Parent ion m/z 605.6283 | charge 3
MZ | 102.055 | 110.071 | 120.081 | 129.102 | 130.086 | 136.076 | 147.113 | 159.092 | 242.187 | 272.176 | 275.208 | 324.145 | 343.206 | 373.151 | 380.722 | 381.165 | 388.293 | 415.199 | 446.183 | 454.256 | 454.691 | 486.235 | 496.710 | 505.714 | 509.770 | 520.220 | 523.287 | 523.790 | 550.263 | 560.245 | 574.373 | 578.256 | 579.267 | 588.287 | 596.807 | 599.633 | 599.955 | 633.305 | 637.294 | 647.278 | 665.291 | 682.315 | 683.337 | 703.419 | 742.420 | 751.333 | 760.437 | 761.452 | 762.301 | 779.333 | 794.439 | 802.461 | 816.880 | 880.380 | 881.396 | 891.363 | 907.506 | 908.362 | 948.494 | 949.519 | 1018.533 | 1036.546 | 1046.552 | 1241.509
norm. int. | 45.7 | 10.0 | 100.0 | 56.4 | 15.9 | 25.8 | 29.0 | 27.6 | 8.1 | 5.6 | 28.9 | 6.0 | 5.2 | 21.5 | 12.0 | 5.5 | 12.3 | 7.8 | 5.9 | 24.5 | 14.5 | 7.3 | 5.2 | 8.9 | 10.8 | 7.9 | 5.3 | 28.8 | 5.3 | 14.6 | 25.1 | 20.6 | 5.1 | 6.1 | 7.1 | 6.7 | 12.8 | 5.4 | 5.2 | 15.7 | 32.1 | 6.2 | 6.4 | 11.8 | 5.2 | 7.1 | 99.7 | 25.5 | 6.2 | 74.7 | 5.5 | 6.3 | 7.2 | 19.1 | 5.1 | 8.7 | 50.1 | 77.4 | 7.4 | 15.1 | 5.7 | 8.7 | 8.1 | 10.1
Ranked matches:
1. EREYSNEFGEWIKK (confident, 99%)
Mass error: -0.2 ppm
Backbone bonds with an ion: 10 of 13
Residues the ladder does not order: E1-Y4
Assigned peaks: y1 = 147.113, y2 = 275.208, y3 = 388.293, y4 = 574.373, y5 = 703.419, y6 = 760.437, y6++ = 380.722, y7 = 907.506, y7++ = 454.256, y8 = 1036.546, b4 = 578.256, b5 = 665.291, b6 = 779.333, b7++ = 454.691, b10 = 1241.509, y1-H2O = 129.102, y1-NH3 = 130.086, y5-H2O++ = 343.206, y6-H2O = 742.420, y8-H2O = 1018.533, y8-H2O++ = 509.770, b4-H2O = 560.245, b5-H2O = 647.278, b5-H2O++ = 324.145, b6-NH3 = 762.301, b6-H2O++ = 381.165, b7-NH3++ = 446.183, a1 = 102.055, a4 = 550.263, a5 = 637.294, a6 = 751.333, prec-NH3+++ = 599.955, internal-IK = 242.187, internal-GEW = 373.151, internal-GEWI = 486.235, internal-FGEW = 520.220, imm. F = 120.081, imm. Y = 136.076, imm. W = 159.092

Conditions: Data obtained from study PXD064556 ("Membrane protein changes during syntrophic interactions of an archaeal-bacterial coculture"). Organisms in this study: Nitratidesulfovibrio vulgaris str. Hildenborough and Methanococcus maripaludis S2. Recorded for this sample: treatment: monoculture; material: whole cells; medium: CCMA medium, anaerobic, 37 °C; time: stationary phase. Proteins were proteolysed with trypsin. Peptides were fragmented with HCD and the spectra were recorded on Orbitrap Exploris 480.